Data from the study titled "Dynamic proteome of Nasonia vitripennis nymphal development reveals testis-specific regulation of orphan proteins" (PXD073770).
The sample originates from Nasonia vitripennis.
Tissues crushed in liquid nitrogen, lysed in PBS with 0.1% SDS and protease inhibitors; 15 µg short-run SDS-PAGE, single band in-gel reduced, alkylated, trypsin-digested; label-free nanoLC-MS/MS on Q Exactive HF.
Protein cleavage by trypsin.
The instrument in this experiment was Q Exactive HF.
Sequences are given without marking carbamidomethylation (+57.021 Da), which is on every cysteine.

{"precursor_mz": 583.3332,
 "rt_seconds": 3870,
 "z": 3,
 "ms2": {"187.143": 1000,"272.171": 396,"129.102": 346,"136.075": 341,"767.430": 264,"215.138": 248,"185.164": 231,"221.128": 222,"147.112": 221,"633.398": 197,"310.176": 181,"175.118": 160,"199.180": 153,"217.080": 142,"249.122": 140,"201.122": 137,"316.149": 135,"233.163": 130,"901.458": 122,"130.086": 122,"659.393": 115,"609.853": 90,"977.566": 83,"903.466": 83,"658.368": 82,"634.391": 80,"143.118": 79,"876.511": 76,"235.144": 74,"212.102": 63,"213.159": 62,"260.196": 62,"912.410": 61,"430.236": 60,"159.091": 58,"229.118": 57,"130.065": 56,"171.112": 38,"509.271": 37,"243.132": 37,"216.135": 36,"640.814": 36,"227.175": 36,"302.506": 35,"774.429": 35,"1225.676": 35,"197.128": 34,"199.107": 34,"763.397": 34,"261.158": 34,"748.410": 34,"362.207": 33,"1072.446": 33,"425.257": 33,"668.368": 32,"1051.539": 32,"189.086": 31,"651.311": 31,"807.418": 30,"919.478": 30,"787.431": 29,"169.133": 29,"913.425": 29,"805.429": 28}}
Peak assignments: y_1-H2O+ at 129.10 | y_1-NH3+ at 130.09 | imm Y at 136.08 | y_1+ at 147.11 | VL-CO internal at 185.16 | a_2+ at 187.14 | SE-CO internal at 189.09 | b_2-H2O+ at 197.13 | LI-CO internal at 199.18 | LS internal at 201.12 | VL internal at 213.16 | b_2+ at 215.14 | SE internal at 217.08 | LI internal at 227.18 | EV internal at 229.12 | y_2+ at 310.18 | SEV internal at 316.15 | y_10++ at 609.85 | y_5+ at 633.40 | y_11++ at 659.39 | y_6+ at 748.41 | y_13++ at 767.43 | y_7+ at 876.51 | y_8+ at 977.57
First choice: TLSEVLQTKDPLIYK (99%)
Modified residues: none | Molecular formula: C80H134N18O25 | Calculated mass: 1746.9768 Da | Backbone bonds with an ion: 9 of 14 | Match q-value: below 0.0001 | Order not fixed by the main ion series: T1-L2, S3-E4, L6-Q7, P11-I13